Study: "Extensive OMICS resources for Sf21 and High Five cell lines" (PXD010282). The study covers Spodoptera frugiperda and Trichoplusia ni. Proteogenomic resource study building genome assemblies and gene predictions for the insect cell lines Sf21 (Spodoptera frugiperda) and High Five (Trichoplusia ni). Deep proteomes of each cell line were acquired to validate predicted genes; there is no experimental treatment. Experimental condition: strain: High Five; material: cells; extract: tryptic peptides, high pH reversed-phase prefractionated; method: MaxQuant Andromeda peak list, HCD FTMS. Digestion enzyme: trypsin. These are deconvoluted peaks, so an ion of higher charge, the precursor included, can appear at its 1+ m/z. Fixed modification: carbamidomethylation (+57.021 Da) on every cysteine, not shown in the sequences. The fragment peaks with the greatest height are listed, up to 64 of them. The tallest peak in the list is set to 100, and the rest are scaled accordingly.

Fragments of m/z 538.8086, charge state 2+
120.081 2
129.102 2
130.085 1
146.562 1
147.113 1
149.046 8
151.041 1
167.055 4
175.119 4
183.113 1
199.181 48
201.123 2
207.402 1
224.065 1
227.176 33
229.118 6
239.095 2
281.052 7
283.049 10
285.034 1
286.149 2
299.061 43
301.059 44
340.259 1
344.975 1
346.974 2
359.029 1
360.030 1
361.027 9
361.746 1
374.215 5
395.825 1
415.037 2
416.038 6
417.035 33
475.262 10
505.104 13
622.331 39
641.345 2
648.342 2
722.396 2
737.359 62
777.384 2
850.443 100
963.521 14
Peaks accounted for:
175.119  y1
374.215  y3
475.262  y4
622.331  y5
737.359  y6
850.443  y7
963.521  y8
227.176  b2
340.259  b3
286.149  y2-17
199.181  a2
201.123  internal LD-28
229.118  internal LD
120.081  imm(F)
Proposed sequence: LLLDFTAQR - 0.99
Molecular formula: C49H81N13O14
Theoretical neutral mass: 1075.6026 Da
Precursor error: +0.0 ppm
Share of listed intensity explained: 61%
Bond coverage: 7 of 8
Observed mass: 1075.603 Da